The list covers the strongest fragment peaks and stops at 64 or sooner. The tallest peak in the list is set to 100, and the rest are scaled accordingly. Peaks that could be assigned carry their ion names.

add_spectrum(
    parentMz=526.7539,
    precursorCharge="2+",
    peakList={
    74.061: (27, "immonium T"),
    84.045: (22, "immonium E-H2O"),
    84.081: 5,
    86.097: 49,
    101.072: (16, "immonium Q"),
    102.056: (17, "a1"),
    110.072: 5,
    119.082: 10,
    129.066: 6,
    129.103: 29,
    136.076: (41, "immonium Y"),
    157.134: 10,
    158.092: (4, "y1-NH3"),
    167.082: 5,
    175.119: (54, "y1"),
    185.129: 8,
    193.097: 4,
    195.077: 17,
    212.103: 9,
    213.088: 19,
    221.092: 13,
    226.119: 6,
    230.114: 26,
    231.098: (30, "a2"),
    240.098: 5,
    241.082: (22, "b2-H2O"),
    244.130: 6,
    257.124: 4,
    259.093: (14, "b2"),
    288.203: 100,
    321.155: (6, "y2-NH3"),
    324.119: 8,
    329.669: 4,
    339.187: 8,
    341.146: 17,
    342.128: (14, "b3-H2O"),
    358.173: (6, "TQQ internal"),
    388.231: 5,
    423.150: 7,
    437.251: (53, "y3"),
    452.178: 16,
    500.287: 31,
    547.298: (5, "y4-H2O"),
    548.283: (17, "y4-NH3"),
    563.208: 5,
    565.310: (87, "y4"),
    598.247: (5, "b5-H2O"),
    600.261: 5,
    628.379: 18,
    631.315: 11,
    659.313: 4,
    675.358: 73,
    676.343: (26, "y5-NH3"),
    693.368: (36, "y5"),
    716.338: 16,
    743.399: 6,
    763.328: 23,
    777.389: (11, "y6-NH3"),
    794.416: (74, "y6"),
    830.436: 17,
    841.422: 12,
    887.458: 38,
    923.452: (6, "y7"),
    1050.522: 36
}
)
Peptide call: EETQQVYR (0.99)
Elemental formula: C44H69N13O17
Theoretical neutral mass: 1051.4934 Da
Precursor error: -0.2 ppm
Explained intensity: 46%
Cleavages seen: 6 of 7
Source protein: 2-dehydro-3-deoxygluconokinase (HWQ14_06200, A0A7H8UBN5)

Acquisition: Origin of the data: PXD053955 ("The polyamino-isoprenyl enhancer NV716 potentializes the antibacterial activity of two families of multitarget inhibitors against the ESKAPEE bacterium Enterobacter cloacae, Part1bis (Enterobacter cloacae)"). Sample origin: Enterobacter cloacae. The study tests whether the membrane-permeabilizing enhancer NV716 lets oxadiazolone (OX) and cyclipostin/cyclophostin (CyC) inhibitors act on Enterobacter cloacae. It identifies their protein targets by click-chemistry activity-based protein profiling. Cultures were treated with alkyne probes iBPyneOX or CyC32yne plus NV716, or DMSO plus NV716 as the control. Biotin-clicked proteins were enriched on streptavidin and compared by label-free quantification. Experimental condition: strain: ATCC 23355; material: cell lysate; extract: streptavidin enrichment of click-labelled proteins. Protease for the digest: trypsin. Analysis was carried out on Q Exactive Plus. The peak lists were processed by MaxQuant, which moves fragments of known charge to their 1+ m/z.